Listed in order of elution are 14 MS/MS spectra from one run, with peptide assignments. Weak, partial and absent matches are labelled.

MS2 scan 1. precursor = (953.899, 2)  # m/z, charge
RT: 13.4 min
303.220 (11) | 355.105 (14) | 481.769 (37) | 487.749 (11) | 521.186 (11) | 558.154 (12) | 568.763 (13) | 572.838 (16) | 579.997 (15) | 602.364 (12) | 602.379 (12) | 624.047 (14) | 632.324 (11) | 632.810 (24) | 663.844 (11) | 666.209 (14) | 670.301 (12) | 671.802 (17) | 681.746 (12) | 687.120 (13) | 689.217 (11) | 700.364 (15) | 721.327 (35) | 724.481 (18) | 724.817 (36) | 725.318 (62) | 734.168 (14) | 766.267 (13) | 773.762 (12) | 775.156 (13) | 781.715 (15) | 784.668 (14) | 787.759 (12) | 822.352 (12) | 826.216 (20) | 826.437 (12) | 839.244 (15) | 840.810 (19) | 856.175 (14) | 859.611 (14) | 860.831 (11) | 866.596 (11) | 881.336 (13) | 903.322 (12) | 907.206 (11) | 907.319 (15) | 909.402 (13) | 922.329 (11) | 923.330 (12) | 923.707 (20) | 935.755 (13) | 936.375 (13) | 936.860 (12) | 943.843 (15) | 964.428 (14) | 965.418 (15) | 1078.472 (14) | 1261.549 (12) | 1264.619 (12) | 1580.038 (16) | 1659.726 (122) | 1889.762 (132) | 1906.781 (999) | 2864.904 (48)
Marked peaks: 303.220 -> y2 +KR | 721.327 -> y5 +C(cam)EE | 964.428 -> y8 +GGE | 1078.472 -> y9 +N | 724.817 -> y12(2+) +PC(cam)L | 1659.726 -> y14 +PN | 725.318 -> y12(2+) 13C
Rank 1: C(cam)SPNPC(cam)LNGGEC(cam)EEKR (prob. 90%)
Elemental formula: C73H119N25O29S3
Measured neutral mass: 1905.783 Da

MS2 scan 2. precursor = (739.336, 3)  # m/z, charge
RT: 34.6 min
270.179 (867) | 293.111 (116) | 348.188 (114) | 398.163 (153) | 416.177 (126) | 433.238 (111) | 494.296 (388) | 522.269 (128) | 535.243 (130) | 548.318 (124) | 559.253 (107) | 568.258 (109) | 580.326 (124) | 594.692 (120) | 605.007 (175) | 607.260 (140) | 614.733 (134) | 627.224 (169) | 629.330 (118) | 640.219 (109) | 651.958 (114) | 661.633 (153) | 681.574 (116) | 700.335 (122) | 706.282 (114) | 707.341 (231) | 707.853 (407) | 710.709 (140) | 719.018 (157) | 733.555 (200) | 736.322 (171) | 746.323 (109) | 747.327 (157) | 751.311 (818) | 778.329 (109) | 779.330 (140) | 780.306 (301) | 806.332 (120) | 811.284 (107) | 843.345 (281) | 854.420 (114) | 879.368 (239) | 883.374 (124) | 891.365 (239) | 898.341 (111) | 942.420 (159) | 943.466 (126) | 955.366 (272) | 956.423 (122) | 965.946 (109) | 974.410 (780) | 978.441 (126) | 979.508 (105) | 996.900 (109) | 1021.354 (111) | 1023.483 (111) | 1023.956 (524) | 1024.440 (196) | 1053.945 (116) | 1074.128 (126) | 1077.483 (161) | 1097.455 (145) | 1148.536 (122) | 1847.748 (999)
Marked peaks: 607.260 -> y5 | 751.311 -> y7 +GS | 898.341 -> y8 +M(ox) | 955.366 -> y9 +G | 778.329 -> y14(2+) | 1847.748 -> y16 +YE | 270.179 -> b3 +AVV | 1148.536 -> b10 | 891.365 -> y9-CH4SO | 746.323 -> y14-CH4SO(2+)
Rank 1: AVVVYEKEDDLGM(ox)GSDEESK (prob. 90%)
Elemental formula: C92H146N22O39S
Measured neutral mass: 2214.986 Da

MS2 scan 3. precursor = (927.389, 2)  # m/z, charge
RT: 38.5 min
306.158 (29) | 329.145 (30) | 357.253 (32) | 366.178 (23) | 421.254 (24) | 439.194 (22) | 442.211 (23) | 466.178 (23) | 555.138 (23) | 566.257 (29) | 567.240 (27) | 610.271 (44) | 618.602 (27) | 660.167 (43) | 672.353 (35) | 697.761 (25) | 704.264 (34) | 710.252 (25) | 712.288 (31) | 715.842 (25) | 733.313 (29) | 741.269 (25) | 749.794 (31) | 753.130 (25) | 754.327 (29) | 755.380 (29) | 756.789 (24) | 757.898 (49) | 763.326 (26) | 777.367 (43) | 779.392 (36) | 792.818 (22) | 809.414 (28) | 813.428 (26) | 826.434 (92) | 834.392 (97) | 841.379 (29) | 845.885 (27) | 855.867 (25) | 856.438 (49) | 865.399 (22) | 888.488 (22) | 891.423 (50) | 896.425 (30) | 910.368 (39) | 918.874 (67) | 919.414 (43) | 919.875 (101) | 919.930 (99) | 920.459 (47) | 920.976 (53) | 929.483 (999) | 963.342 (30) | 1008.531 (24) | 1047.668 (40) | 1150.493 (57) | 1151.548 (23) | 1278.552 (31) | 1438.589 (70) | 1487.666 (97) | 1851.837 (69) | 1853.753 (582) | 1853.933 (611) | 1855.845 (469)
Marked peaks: 306.158 -> y2 +MR | 567.240 -> y4 +TC(cam) | 777.367 -> y6 +PL | 834.392 -> y7 +G | 891.423 -> y8 +G | 1150.493 -> y11 +GDS | 1278.552 -> y12 +Q | 1438.589 -> y13 +C(cam) | 329.145 -> b4 | 704.264 -> b7 +SC(cam)Q | 963.342 -> b10 +GDS | 918.874 -> prec-NH3(2+) | 1853.753 -> prec
Rank 1: GGVDSC(cam)QGDSGGPLTC(cam)MR (prob. 90%)
Elemental formula: C70H116N24O29S3
Measured neutral mass: 1852.763 Da

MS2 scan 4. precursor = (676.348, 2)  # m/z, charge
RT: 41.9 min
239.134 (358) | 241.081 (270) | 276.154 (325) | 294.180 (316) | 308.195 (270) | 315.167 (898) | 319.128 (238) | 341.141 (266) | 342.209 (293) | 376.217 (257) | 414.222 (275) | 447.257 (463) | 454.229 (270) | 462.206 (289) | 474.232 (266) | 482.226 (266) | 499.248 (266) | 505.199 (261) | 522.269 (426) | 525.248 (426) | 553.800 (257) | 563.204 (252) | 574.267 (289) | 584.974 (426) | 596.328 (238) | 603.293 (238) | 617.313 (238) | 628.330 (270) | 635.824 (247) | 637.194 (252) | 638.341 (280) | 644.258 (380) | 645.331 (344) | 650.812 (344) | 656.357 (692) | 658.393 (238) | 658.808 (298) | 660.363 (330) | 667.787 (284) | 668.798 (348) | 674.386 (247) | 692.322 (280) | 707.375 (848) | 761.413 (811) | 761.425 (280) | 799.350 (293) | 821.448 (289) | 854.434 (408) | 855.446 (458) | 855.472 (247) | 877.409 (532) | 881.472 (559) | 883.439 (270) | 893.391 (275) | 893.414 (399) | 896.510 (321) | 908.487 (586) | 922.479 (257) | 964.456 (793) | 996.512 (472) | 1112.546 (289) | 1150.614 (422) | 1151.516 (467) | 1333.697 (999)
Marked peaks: 376.217 -> y4 | 447.257 -> y5 +A | 660.363 -> y7 +VN | 761.413 -> y8 +T | 908.487 -> y9 +F | 1150.614 -> y11 +LE | 315.167 -> b3 +SNL | 692.322 -> b6 +EFT
Rank 1: SNLEFTVNAGTAK (prob. 99%)
Elemental formula: C58H94N16O21
Measured neutral mass: 1350.681 Da

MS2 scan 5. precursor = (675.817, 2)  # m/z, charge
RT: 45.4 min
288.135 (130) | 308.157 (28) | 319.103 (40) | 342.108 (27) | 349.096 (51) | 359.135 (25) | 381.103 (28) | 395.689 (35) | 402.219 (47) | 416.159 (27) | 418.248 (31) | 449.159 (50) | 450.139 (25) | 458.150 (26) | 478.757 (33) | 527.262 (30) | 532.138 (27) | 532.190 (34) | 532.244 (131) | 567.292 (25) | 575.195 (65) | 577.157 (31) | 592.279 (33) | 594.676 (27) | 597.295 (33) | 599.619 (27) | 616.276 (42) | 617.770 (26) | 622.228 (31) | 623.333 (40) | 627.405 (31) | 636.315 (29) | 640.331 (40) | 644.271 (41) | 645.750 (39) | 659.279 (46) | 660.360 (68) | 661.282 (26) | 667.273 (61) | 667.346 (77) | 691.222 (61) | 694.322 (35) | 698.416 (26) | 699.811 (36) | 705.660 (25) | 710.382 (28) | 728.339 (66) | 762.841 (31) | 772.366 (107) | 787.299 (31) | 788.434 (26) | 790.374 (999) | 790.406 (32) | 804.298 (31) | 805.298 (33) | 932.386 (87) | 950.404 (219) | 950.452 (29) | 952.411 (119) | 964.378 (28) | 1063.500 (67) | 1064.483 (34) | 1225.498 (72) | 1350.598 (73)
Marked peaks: 592.279 -> y5 | 790.374 -> y7 +PT | 395.689 -> y7(2+) | 950.404 -> y8 +C(cam) | 1063.500 -> y9 +L | 532.244 -> y9(2+) | 288.135 -> b3 +MGV | 772.366 -> y7-H2O | 932.386 -> y8-H2O | 359.135 -> C(cam)PT internal | 416.159 -> C(cam)PTG internal | 644.271 -> PTGC(cam)DL internal
Rank 1: MGVLC(cam)PTGC(cam)DLK (prob. 90%)
Elemental formula: C55H95N15O18S3
Measured neutral mass: 1349.619 Da

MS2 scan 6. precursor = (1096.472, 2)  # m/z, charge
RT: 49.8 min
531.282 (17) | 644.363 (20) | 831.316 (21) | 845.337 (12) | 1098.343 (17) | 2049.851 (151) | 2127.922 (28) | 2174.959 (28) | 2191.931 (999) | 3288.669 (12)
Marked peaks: 531.282 -> y5 | 644.363 -> y6 +L | 2049.851 -> y18 | 845.337 -> b8 | 2191.931 -> prec
Rank 1: AAPAEEEM(ox)DEC(cam)EAVLASEPK (prob. 60%)
Measured neutral mass: 2190.929 Da

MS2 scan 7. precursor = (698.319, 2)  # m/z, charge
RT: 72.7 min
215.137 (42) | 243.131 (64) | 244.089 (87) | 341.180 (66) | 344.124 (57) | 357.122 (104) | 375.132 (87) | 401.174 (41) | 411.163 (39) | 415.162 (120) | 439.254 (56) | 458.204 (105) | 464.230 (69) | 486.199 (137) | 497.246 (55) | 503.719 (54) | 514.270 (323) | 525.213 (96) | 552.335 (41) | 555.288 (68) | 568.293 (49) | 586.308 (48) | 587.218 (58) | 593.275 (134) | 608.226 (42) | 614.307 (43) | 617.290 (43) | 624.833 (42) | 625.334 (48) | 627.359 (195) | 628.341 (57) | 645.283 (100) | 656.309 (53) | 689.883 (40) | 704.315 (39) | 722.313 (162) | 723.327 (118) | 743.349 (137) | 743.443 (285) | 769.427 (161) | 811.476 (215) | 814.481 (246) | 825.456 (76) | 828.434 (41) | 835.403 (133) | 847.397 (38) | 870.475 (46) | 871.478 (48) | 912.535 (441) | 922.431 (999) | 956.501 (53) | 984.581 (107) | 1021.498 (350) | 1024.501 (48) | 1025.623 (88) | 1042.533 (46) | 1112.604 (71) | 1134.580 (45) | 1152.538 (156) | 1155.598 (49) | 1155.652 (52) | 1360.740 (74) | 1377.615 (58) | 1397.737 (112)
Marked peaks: 464.230 -> y3 +WMK | 593.275 -> y4 +E | 722.313 -> y5 +E | 835.403 -> y6 +I | 922.431 -> y7 +S | 1021.498 -> y8 +V | 1152.538 -> y9 +M | 244.089 -> b2 +EN | 375.132 -> b3 +M | 357.122 -> b3-H2O | 656.309 -> b6-H2O
Rank 1: ENMVSIEEWMK (prob. 99%)
Elemental formula: C60H94N14O20S2
Measured neutral mass: 1394.623 Da
Likely interfering peptide: EIELTLALPNQR, charge 2, m/z 698.89; its peaks: 243.131 -> b2 | 514.270 -> y4 | 586.308 -> b5 | 627.359 -> y5 | 811.476 -> y7

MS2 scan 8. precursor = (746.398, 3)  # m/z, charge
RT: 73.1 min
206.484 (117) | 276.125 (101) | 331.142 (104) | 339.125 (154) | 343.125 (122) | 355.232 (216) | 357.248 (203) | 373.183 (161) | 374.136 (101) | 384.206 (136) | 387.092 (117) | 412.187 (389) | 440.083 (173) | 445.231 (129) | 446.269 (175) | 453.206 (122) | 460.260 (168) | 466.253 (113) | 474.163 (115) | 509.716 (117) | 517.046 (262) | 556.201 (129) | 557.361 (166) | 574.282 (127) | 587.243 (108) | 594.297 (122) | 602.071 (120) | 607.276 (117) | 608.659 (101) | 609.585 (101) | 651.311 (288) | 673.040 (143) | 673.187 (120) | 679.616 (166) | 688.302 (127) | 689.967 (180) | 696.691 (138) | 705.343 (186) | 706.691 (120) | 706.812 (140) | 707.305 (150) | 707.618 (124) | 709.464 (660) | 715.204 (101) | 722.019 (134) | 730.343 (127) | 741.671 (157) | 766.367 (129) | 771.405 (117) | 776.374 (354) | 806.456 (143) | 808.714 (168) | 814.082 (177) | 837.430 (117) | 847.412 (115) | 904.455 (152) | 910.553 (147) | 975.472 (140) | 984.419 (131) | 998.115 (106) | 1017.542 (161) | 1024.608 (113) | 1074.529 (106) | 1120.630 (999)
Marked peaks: 357.248 -> y3 +PLK | 709.464 -> y7 | 355.232 -> y7(2+) | 1120.630 -> y11 | 705.343 -> b7 | 776.374 -> b8 +A | 847.412 -> b9 +A | 446.269 -> y9-NH3(2+) | 688.302 -> b7-NH3 | 331.142 -> MAQ internal
Rank 1: VAFGMAQAAAQAPDQAPAAIPLK (prob. 90%)
Elemental formula: C100H161N27O29S
Measured neutral mass: 2236.172 Da

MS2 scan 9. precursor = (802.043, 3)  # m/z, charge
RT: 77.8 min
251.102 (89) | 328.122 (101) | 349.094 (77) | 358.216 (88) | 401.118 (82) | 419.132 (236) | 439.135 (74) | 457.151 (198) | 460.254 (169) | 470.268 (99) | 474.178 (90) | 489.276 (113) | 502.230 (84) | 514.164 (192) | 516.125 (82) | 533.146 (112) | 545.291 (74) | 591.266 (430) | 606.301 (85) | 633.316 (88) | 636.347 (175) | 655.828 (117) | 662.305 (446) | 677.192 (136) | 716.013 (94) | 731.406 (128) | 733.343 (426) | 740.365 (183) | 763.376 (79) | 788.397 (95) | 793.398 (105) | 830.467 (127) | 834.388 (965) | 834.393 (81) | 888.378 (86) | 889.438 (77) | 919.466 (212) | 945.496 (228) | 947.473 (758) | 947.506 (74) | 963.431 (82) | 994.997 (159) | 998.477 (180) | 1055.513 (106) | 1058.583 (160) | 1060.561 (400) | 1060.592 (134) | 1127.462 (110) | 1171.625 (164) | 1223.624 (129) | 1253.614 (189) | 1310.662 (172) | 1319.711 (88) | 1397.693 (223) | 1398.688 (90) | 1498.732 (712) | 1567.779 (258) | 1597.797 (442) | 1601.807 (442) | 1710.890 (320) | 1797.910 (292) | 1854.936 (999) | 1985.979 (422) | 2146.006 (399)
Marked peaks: 591.266 -> y4 | 662.305 -> y5 +A | 733.343 -> y6 +A | 834.393 -> y7 +T | 947.473 -> y8 +L | 1060.561 -> y9 +I | 1223.624 -> y10 +Y | 1310.662 -> y11 +S | 655.828 -> y11(2+) | 1397.693 -> y12 +S | 1498.732 -> y13 +T | 1597.797 -> y14 +V | 1710.890 -> y15 +L | 1797.910 -> y16 +S | 1854.936 -> y17 +G | 1985.979 -> y18 +M | 2146.006 -> y19 +C(cam) | 419.132 -> b4 | 919.466 -> y17-NH3(2+) | 401.118 -> b4-H2O | 533.146 -> b5-NH3 | 677.192 -> b7-NH3 | 888.378 -> b9-H2O | 251.102 -> SY internal | 1398.688 -> y12 13C
Rank 1: GSNC(cam)MGSLVTSSYILTAAHC(cam)FK (prob. 99%)
Elemental formula: C102H162N28O33S3
Measured neutral mass: 2403.107 Da

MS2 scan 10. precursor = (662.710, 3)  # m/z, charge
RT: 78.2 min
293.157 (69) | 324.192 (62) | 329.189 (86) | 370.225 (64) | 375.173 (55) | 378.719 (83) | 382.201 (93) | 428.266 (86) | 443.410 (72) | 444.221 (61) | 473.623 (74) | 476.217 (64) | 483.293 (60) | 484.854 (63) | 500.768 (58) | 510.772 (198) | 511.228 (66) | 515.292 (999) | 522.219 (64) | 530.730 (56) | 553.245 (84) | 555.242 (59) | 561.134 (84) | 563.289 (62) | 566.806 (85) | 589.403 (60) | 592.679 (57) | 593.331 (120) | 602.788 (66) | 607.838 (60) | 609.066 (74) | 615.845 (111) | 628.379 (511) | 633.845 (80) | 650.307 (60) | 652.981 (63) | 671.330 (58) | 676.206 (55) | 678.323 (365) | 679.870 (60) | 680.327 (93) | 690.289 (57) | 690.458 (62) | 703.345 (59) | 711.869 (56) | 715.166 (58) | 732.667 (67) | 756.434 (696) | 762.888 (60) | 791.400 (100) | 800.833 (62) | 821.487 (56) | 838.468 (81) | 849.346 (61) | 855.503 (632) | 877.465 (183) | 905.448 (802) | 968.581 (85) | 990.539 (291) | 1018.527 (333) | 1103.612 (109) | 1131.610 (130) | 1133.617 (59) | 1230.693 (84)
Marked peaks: 329.189 -> y3 +PGR | 428.266 -> y4 +V | 515.292 -> y5 +S | 628.379 -> y6 +L | 756.434 -> y7 +Q | 378.719 -> y7(2+) | 855.503 -> y8 +V | 968.581 -> y9 +L | 563.289 -> b5 | 678.323 -> b6 +D | 791.400 -> b7 +L | 905.448 -> b8 +N | 1018.527 -> b9 +L | 1131.610 -> b10 +L | 1230.693 -> b11 +V | 615.845 -> b11(2+) | 679.870 -> b12(2+) +Q | 838.468 -> y8-NH3 | 444.221 -> b8-H2O(2+) | 500.768 -> b9-H2O(2+) | 990.539 -> a9 | 1103.612 -> a10 | 522.219 -> PPPDD internal | 555.242 -> PDDLN internal
Rank 1: RPPPDDLNLLVQLSVPGR (prob. 99%)
Elemental formula: C88H148N26O26
Measured neutral mass: 1985.108 Da

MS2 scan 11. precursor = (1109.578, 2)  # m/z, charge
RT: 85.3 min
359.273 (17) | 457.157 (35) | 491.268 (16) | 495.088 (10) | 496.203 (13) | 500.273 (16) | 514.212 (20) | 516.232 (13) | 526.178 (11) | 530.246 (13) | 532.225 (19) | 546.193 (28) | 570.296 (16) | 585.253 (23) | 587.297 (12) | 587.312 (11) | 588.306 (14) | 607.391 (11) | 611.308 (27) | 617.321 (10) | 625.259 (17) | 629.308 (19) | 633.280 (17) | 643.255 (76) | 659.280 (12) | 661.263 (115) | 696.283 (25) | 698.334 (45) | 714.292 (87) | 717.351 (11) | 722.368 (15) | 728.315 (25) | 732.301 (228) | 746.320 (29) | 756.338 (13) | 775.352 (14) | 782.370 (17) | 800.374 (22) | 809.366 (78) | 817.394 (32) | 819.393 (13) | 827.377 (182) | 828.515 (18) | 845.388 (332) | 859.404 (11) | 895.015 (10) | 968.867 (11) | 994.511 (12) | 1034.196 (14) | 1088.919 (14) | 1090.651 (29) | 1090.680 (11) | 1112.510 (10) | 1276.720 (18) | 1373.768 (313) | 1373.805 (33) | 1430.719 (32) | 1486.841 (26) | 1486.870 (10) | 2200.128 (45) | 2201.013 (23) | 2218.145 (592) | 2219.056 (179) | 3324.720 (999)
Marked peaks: 607.391 -> y5 | 1090.651 -> y10 | 1276.720 -> y12 +GE | 1373.768 -> y13 +P | 1486.841 -> y14 +L | 661.263 -> b6 | 732.301 -> b7 +A | 845.388 -> b8 +L | 457.157 -> b4-H2O | 643.255 -> b6-H2O | 714.292 -> b7-H2O | 827.377 -> b8-H2O | 817.394 -> a8 | 2218.145 -> prec
Rank 1: EESESVALPGEPATLTFTVLK (prob. 90%)
Elemental formula: C99H160N22O35
Measured neutral mass: 2217.141 Da

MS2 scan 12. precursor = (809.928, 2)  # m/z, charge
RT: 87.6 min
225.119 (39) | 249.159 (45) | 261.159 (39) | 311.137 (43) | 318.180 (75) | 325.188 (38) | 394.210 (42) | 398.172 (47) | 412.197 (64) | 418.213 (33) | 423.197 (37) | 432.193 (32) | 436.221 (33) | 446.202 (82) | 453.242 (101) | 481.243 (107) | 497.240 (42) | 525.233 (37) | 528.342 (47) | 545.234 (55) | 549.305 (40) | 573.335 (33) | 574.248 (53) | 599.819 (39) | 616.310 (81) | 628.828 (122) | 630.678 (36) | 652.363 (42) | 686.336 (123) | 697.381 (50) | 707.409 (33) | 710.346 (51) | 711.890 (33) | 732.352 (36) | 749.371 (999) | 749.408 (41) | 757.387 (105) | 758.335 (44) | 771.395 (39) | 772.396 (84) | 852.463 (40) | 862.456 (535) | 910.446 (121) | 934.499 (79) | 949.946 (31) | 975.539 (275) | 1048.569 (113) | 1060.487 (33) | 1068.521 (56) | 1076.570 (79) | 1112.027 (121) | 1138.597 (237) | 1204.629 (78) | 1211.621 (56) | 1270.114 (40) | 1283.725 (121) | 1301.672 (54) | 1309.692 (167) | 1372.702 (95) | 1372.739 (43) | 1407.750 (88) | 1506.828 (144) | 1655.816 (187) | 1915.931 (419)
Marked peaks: 749.371 -> y5 | 862.456 -> y6 +L | 975.539 -> y7 +I | 1138.597 -> y8 +Y | 1301.672 -> y9 +Y | 1372.702 -> y10 +A | 318.180 -> b3 +FVA | 481.243 -> b4 +Y | 757.387 -> b6 +YI | 852.463 -> b7-H2O | 398.172 -> AYY internal | 412.197 -> PWQ internal | 497.240 -> VAYY internal
Rank 1: FVAYYILPWQYR (prob. 99%)
Elemental formula: C83H111N17O17
Measured neutral mass: 1617.841 Da

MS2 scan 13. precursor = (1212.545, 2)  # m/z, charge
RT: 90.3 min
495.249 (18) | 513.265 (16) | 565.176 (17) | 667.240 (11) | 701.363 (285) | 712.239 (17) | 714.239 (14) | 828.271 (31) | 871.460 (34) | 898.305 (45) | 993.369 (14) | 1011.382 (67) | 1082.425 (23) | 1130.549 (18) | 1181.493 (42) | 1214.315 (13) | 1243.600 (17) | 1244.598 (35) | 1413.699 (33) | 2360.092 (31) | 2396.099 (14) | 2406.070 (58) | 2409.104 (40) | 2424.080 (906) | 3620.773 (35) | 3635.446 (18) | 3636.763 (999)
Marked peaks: 701.363 -> y5 | 871.460 -> y7 +GI | 1243.600 -> y10 +NEE | 1413.699 -> y12 +AV | 565.176 -> b5 | 712.239 -> b6 +F | 898.305 -> b8 +DA | 1011.382 -> b9 +I | 1082.425 -> b10 +A | 1181.493 -> b11 +V | 993.369 -> b9-H2O | 2424.080 -> prec
Rank 1: C(cam)AGM(ox)EFDAIAVNEEGIPYFFK (prob. 90%)
Elemental formula: C110H158N24O34S2
Measured neutral mass: 2423.075 Da

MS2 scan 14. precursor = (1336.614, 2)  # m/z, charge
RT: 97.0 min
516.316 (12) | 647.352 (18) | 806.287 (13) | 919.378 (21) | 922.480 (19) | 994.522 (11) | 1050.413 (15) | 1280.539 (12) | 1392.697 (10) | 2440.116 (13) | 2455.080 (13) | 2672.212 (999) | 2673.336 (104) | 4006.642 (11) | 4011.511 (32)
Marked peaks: 516.316 -> y5 | 647.352 -> y6 +M | 922.480 -> y8 +QF | 1392.697 -> y13 | 2440.116 -> y22 | 806.287 -> b7 | 919.378 -> b8 +L | 1050.413 -> b9 +M | 1280.539 -> b11 +MV | 2455.080 -> b22 | 2672.212 -> prec
Rank 1: TMEDSQNLMMVAAEQAQFMANLAK (prob. 90%)
Elemental formula: C111H182N30O38S4
Measured neutral mass: 2671.213 Da

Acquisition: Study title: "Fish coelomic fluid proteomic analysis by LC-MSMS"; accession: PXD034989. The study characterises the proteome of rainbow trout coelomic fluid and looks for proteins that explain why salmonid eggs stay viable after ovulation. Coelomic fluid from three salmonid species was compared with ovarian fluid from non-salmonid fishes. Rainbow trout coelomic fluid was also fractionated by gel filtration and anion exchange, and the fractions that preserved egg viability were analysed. Digest: trypsin. Analysis was carried out on timsTOF Pro.